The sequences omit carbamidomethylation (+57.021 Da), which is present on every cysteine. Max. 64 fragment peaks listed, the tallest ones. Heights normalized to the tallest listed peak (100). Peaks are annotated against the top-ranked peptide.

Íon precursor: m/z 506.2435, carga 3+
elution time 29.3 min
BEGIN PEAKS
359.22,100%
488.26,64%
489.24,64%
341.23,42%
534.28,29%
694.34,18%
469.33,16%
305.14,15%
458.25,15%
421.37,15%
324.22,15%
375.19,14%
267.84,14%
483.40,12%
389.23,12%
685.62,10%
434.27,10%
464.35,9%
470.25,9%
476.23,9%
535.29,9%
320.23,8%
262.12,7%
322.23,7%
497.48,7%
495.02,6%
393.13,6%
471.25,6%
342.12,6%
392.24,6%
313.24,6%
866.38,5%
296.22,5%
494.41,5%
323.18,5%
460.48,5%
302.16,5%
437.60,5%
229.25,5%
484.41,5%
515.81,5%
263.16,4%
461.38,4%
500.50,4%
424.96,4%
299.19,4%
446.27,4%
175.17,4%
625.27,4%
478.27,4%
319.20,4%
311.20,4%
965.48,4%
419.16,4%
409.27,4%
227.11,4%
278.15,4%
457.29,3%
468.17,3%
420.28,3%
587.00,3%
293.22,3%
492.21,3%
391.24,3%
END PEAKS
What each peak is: 534.28 [y4]; 267.84 [y4^2+]; 389.23 [y7^2+]; 515.81 [y9^2+]; 694.34 [y12^2+]; 359.22 [b3]; 305.14 [y2-NH3]; 685.62 [y12-H2O^2+]; 227.11 [b2-H2O]; 341.23 [b3-H2O]; 469.33 [b4-H2O]; 625.27 [b5-H2O]; 483.40 [b9-H2O^2+]; 535.29 [y4 13C]
Best hit: EDNQRPSGVPDRF - 0.99
Calculated monoisotopic mass: 1515.7066 Da
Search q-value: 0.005
Protein: Immunoglobulin lambda variable 6-57 (IGLV6-57, P01721)
Taxon: Homo sapiens
Neutral mass: 1515.709 Da

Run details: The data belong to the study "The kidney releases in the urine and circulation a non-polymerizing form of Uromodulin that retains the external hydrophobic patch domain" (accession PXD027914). Source species: Homo sapiens. The sample: method: Orbitrap Fusion Lumos, chymotrypsin digest, CID. Digestion of the proteins employed chymotrypsin. Fragmentation by CID. The fragment scans are low resolution (about ±0.5 m/z).